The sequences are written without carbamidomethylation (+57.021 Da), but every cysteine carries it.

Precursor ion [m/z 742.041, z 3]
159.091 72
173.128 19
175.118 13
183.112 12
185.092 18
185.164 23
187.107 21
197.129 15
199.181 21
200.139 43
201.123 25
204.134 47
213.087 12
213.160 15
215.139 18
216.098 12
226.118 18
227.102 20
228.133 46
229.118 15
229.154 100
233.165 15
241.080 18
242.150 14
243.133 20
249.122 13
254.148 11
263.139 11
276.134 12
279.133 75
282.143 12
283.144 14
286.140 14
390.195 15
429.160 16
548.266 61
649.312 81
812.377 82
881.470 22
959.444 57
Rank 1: LVGPESLANIGDVFYTGTADGK
Assignment confidence: 90%
PTMs: none
Molecular formula: C99H154N24O34
Theoretical neutral mass: 2223.1059 Da
Bond coverage: 8 of 21
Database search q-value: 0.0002
From protein: Adipocyte plasma membrane-associated protein (apmap, Q803F5)
Taxon: Danio rerio
Assigned peaks: {"185.16": "a2", "187.11": "y2-NH3", "204.13": "y2", "213.16": "b2", "254.15": "internal-VGP", "286.14": "internal-IGD", "390.20": "y4", "548.27": "y6", "649.31": "y7", "812.38": "y8", "881.47": "b9", "959.44": "y9"}

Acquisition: Organism: Danio rerio. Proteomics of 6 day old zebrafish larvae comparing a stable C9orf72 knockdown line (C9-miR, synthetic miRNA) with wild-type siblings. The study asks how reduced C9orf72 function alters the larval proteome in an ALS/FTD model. Sample conditions: material: whole larvae; time: 6 days post fertilization. Digestion enzyme: trypsin. Spectra from Q Exactive.